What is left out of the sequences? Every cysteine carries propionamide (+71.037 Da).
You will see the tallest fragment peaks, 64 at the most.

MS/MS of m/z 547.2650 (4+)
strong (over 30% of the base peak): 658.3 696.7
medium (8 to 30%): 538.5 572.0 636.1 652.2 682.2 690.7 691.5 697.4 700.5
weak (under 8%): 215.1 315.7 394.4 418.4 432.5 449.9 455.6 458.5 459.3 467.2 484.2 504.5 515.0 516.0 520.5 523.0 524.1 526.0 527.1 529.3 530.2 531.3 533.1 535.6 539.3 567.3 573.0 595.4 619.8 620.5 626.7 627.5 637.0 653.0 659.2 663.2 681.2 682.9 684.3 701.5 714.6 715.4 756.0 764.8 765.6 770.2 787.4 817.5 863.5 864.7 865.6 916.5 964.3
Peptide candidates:
1) VDDKSLEEQNLNDHMTGIK: 99%
Mods: none | Molecular formula: C90H148N26O35S | Precursor mass error: -0.6 ppm | Intensity explained: 55% | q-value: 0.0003 | From protein: Isoleucine--tRNA ligase (ileS, Q182V2) | Location: 1013-1031 | Organism: Clostridioides difficile | Measured neutral mass: 2185.031 Da | Order taken from the database: D3-L6, L11-K19
Peak assignments: y9^2 = 515.0 | y10^2 = 572.0 | y11^2 = 636.1 | y12^2 = 700.5 | y13^2 = 764.8 | y18^3 = 696.7 | b2 = 215.1 | b6 = 658.3 | b7 = 787.4 | b7^2 = 394.4 | b9^2 = 523.0 | y5-H2O = 531.3 | y17-H2O^3 = 652.2 | b6+i = 659.2

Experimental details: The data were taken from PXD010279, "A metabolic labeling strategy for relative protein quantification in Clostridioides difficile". Organism of origin: Clostridioides difficile 630. The digesting enzyme was trypsin. Tandem mass spectra were obtained on LTQ Orbitrap Velos by means of CID fragmentation. Low-resolution MS/MS; allow 0.5 m/z on fragment masses.